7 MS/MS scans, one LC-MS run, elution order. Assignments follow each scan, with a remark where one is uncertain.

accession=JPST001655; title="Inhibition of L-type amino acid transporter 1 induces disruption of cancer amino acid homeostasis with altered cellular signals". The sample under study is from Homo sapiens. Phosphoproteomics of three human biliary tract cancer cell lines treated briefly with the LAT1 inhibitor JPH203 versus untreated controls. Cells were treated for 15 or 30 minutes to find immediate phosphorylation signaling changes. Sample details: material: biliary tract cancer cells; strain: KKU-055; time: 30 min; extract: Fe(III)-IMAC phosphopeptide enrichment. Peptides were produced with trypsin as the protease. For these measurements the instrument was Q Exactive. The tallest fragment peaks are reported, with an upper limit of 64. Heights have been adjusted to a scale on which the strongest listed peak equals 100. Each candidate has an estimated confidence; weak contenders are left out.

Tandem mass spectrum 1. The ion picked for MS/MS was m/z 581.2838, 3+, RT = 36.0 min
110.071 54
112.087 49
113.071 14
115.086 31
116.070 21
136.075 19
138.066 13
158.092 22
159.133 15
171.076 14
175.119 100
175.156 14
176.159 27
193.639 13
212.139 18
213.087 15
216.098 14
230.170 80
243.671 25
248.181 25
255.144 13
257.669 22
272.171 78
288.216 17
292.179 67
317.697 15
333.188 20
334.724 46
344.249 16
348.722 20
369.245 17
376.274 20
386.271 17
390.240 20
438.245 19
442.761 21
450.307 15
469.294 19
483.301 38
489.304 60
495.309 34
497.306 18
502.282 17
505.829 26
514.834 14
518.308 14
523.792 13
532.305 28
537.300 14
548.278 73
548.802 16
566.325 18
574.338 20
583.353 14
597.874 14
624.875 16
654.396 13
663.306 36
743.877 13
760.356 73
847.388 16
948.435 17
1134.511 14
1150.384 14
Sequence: [+229.1629]-RQS[+79.9663]LTSPDSQSAR
Posterior probability: 99%
Peak labels: 175.119 y1+, 333.188 y3+, 548.278 y5+, 663.306 y6+, 760.356 y7+, 847.388 y8+, 948.435 y9+, 386.271 b1+, 193.639 b1++, 257.669 b2++, 158.092 y1-NH3+, 497.306 b2-NH3+, 583.353 b3-H3PO4+, 292.179 b3-H3PO4++, 348.722 b4-H3PO4++, 442.761 b6-H3PO4++, 548.802 b8-H3PO4++, 112.087 R-NH3 immonium, 230.170 tag ion

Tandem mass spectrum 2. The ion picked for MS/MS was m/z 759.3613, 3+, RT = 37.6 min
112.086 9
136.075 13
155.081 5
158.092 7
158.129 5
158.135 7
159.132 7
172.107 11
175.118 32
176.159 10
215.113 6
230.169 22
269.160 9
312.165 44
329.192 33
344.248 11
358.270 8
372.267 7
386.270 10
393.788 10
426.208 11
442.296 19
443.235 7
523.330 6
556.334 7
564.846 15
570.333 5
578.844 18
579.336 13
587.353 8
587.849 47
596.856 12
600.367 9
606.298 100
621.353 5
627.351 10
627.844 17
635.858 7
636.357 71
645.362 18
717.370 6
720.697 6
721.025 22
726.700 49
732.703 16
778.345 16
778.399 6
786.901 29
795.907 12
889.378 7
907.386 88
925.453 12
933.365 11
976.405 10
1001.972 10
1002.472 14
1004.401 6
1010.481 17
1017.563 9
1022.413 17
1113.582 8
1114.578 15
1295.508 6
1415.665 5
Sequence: [+229.1629]-RK[+229.1629]ASGS[+79.9663]EN[+0.9840]EGDYNPGR
Posterior probability: 90%
Peak labels: 175.118 y1+, 329.192 y3+, 443.235 y4+, 606.298 y5+, 778.345 y7+, 907.386 y8+, 1022.413 y9+, 386.270 b1+, 372.267 b2++, 158.092 y1-NH3+, 215.113 y2-NH3+, 312.165 y3-NH3+, 426.208 y4-NH3+, 889.378 y8-H2O+, 1004.401 y9-H2O+, 442.296 b4-H2O++, 578.844 b7-H3PO4++, 636.357 b8-H3PO4++, 786.901 b11-H3PO4++, 925.453 b13-H3PO4++, 726.700 p-H3PO4+++, 155.081 int(PG), 112.086 R-NH3 immonium, 136.075 Y immonium, 230.169 tag ion

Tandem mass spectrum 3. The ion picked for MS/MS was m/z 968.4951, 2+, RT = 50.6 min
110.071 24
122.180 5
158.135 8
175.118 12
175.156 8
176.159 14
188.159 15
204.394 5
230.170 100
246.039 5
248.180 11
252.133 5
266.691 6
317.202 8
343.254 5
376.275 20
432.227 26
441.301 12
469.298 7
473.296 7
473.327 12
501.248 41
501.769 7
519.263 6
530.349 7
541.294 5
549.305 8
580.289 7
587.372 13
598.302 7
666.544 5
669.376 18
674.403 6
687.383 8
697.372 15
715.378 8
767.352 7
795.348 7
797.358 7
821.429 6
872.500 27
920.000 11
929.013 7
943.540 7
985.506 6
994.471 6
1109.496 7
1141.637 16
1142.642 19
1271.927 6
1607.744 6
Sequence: [+229.1629]-SDS[+79.9663]PVPTAPTSGGPK[+229.1629]
Posterior probability: 99%
Peak labels: 376.275 y1+, 473.327 y2+, 530.349 y3+, 587.372 y4+, 674.403 y5+, 872.500 y7+, 943.540 y8+, 1141.637 y10+, 317.202 b1+, 432.227 b2+, 795.348 b5+, 501.248 b3-H3PO4+, 598.302 b4-H3PO4+, 697.372 b5-H3PO4+, 767.352 a5+, 230.170 tag ion, 1142.642 y10+ iso1

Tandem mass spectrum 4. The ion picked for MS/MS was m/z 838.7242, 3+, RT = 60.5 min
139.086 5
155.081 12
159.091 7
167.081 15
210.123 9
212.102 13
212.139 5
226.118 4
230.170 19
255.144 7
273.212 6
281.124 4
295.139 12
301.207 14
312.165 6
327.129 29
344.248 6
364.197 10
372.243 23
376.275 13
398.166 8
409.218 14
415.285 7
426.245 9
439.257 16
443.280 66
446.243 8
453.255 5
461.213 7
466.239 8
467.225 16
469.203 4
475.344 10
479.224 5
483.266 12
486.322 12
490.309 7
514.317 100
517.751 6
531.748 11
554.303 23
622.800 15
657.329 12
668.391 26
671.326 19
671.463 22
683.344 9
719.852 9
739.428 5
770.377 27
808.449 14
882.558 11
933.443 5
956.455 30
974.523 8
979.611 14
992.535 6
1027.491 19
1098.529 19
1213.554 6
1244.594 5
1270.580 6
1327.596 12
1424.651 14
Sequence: [+229.1629]-AAAAPGAS[+79.9663]PSPGGDAAWSEAGPGPR
Posterior probability: 90%
Other contenders: [+229.1629]-AAAAPGASPS[+79.9663]PGGDAAWSEAGPGPR (5%)
The peaks do not settle the modification site.
Peak labels for the leading candidate: 426.245 y4+, 483.266 y5+, 554.303 y6+, 683.344 y7+, 770.377 y8+, 956.455 y9+, 1027.491 y10+, 1098.529 y11+, 1213.554 y12+, 1270.580 y13+, 1327.596 y14+, 1424.651 y15+, 301.207 b1+, 372.243 b2+, 443.280 b3+, 514.317 b4+, 668.391 b6+, 739.428 b7+, 1244.594 b12+, 255.144 y2-NH3+, 312.165 y3-NH3+, 409.218 y4-NH3+, 466.239 y5-NH3+, 808.449 b8-H3PO4+, 992.535 b10-H3PO4+, 273.212 a1+, 344.248 a2+, 415.285 a3+, 486.322 a4+, 155.081 int(PG), 212.102 int(PGG), 226.118 int(APG), 327.129 int(PGGD), 398.166 int(PGGDA), 469.203 int(PGGDAA), 159.091 W immonium, 230.170 tag ion

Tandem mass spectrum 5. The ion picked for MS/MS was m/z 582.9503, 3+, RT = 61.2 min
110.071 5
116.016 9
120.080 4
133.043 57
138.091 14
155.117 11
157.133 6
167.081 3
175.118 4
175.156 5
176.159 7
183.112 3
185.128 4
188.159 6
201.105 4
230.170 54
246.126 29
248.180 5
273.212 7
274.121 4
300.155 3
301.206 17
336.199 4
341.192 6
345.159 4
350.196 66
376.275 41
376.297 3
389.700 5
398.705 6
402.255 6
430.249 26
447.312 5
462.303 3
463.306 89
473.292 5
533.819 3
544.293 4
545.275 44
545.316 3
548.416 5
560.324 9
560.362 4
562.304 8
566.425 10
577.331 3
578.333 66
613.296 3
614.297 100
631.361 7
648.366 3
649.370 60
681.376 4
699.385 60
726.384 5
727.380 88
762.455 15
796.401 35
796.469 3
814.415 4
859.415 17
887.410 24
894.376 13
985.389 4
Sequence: [+229.1629]-AEDS[+79.9663]IC[+57.0215]LADSK[+229.1629]
Posterior probability: 99%
Peak labels: 376.275 y1+, 463.306 y2+, 578.333 y3+, 649.370 y4+, 762.455 y5+, 301.206 b1+, 430.249 b2+, 545.275 b3+, 985.389 b6+, 560.324 y3-H2O+, 631.361 y4-H2O+, 614.297 b4-H3PO4+, 727.380 b5-H3PO4+, 887.410 b6-H3PO4+, 273.212 a1+, 402.255 a2+, 157.133 int(LA-CO), 185.128 int(LA), 246.126 int(IC[+57.0215]-CO), 274.121 int(IC[+57.0215]), 300.155 int(LAD), 345.159 int(C[+57.0215]LA), 133.043 C(cam) immonium, 230.170 tag ion

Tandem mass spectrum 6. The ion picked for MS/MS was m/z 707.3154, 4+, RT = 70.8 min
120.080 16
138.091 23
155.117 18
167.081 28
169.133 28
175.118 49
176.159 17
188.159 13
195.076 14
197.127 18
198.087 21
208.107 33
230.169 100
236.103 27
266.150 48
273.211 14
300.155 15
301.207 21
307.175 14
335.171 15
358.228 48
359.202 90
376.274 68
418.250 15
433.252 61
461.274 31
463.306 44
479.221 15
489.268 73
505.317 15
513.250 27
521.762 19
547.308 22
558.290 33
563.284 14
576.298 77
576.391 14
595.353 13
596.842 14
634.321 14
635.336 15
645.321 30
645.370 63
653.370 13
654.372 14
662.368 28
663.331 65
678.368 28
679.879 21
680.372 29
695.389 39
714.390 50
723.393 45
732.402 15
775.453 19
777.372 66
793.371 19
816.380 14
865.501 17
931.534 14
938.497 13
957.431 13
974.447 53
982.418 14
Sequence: [+229.1629]-AGMSSNQS[+79.9663]ISS[+79.9663]PVLDAVPRT[+79.9663]PSR
Posterior probability: 55%
Other contenders: [+229.1629]-AGMSSNQSIS[+79.9663]S[+79.9663]PVLDAVPRT[+79.9663]PSR (30%); [+229.1629]-AGMSSNQS[+79.9663]IS[+79.9663]SPVLDAVPRT[+79.9663]PSR (15%)
The peaks do not settle the modification site.
Peak labels for the leading candidate: 175.118 y1+, 359.202 y3+, 793.371 y6+, 301.207 b1+, 358.228 b2+, 489.268 b3+, 576.298 b4+, 663.331 b5+, 777.372 b6+, 695.389 y6-H3PO4+, 865.501 y8-H3PO4+, 433.252 y8-H3PO4++, 547.308 y10-H3PO4++, 596.842 y11-H3PO4++, 645.370 y12-H3PO4++, 558.290 b4-H2O+, 645.321 b5-H2O+, 974.447 b8-H3PO4+, 273.211 a1+, 461.274 a3+, 635.336 a5+, 169.133 int(PV-CO), 197.127 int(PV), 300.155 int(LDA), 230.169 tag ion

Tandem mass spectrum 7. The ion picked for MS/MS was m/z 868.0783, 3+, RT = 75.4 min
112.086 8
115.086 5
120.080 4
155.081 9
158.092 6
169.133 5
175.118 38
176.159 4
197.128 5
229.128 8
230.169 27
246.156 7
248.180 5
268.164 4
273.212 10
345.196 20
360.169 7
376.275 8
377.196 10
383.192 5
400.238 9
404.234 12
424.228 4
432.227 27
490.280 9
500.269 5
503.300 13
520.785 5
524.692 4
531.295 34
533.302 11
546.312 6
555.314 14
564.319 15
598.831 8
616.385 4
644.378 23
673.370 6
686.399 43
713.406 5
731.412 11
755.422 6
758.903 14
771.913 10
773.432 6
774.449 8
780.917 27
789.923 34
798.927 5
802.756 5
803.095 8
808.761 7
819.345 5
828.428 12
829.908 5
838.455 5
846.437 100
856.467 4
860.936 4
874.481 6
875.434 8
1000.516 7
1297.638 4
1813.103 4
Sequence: [+229.1629]-NSVLS[+79.9663]DPGLDS[+79.9663]PRTSPVIMAR picked at isotope +1
Posterior probability: 40%
Other contenders: [+229.1629]-NS[+79.9663]VLSDPGLDS[+79.9663]PRTSPVIMAR picked at isotope +1 (30%); [+229.1629]-N[+0.9840]S[+79.9663]VLS[+79.9663]DPGLDSPRTSPVIMAR (10%); [+229.1629]-NSVLSDPGLDS[+79.9663]PRTS[+79.9663]PVIMAR picked at isotope +1 (5%)
Peak labels for the leading candidate: 175.118 y1+, 246.156 y2+, 377.196 y3+, 490.280 y4+, 686.399 y6+, 773.432 y7+, 874.481 y8+, 564.319 y10++, 158.092 y1-NH3+, 229.128 y2-NH3+, 360.169 y3-NH3+, 755.422 y7-H2O+, 856.467 y8-H2O+, 555.314 y10-H2O++, 598.831 y11-H3PO4++, 789.923 y15-H3PO4++, 829.908 y15-H2O++, 268.164 int(PGL), 383.192 int(DPGL), 112.086 R-NH3 immonium, 230.169 tag ion